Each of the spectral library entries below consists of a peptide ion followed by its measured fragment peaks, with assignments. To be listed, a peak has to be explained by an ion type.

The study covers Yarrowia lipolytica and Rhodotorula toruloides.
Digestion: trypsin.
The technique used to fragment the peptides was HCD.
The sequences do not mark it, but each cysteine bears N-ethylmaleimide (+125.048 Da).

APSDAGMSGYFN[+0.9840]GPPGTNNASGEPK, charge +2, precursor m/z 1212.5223
141.101 → 6 (a2+);
226.153 → 5 (y2-H2O+);
244.163 → 32 (y2+);
300.117 → 9 (internal PSD);
371.154 → 14 (b4+);
424.180 → 5 (b5-H2O+);
430.227 → 11 (y4+);
442.193 → 6 (b5+);
499.213 → 6 (b6+);
517.259 → 12 (y5+);
559.214 → 7 (internal PSDAGM);
588.297 → 7 (y6+);
630.251 → 11 (b7+);
699.270 → 4 (b8-H2O+);
702.337 → 9 (y7+);
717.289 → 6 (b8+);
774.311 → 5 (b9+);
816.379 → 7 (y8+);
919.352 → 7 (b10-H2O+);
937.364 → 15 (b10+);
974.450 → 9 (y10+);
1027.446 → 5 (y21++);
1066.428 → 9 (b11-H2O+);
1071.503 → 15 (y11+);
1084.436 → 19 (b11+);
1168.554 → 75 (y12+);
1176.995 → 10 (y24++);
1199.461 → 44 (b12+);
1203.511 → 22 (precursor-H2O++);
1207.557 → 6 (y13-H2O+);
1225.576 → 100 (y13+);
1238.479 → 5 (b13-H2O+);
1256.477 → 19 (b13+);
1322.593 → 5 (y14-H2O+);
1340.602 → 49 (y14+);
1487.672 → 25 (y15+);
1650.730 → 5 (y16+);
1794.772 → 13 (y18+)
ID confidence: almost certain